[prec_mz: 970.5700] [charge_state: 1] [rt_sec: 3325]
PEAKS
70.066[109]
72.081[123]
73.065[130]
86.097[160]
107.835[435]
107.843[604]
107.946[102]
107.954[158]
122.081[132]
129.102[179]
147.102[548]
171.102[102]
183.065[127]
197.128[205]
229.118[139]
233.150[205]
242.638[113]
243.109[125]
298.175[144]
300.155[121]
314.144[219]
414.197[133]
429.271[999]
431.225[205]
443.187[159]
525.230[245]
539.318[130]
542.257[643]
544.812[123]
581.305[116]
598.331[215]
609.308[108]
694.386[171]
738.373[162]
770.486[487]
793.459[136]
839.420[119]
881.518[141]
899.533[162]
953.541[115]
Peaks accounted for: y7 770.486 | y8 +E 899.533 | b5 598.331 | b8 +LVA 881.518 | b5-17 581.305 | b6-17 694.386 | b7-17 793.459 | precursor-17 953.541 | Imm-V 72.081 | Imm-L/I 86.097
Plausible peptides:
  AELQRLVAA - near certain
Modified residues: none | Formula: C42H75N13O13 | Calculated monoisotopic mass: 969.5607 Da | Precursor mass error: +2.1 ppm | Explained intensity: 21% | Backbone bonds with an ion: 4 of 8 | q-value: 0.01 | Protein match: Mitochondrial import inner membrane translocase subunit Tim8 B (TIMM8B, Q9Y5J9) | Organism: Homo sapiens

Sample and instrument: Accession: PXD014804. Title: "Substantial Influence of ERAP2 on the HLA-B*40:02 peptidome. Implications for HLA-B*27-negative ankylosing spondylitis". Sample species: Homo sapiens. The sample: strain: HMy2.C1R transfected with HLA-B*40:02; material: B lymphoblastoid cells; extract: HLA class I-bound peptides (W6/32 immunoaffinity, acid elution). Proteolytic digestion was not part of the sample preparation. Recorded with HCD fragmentation (instrument: Q Exactive).